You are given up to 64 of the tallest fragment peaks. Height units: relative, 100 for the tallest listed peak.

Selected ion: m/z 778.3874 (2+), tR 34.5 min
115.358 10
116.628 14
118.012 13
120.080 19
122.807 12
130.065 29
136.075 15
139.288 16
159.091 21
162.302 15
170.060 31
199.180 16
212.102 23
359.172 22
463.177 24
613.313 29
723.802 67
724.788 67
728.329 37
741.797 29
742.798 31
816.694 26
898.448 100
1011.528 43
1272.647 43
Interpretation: WPNFIAVDFYQR, 0.90
Formula: C76H102N18O18
Backbone bonds with an ion: 4 of 11
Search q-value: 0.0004
Observed mass: 1554.760 Da
Peak assignments: imm. F = 120.08 | imm. Y = 136.08 | imm. W = 159.09 | int. PNF = 359.17 | y4 = 613.31 | y7 = 898.45 | y8 = 1011.53 | y10 = 1272.65

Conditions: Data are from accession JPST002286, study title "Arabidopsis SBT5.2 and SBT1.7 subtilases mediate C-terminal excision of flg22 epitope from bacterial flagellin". Proteins were cut into peptides with trypsin. The measurements used Q Exactive as the mass spectrometer and HCD for fragmentation.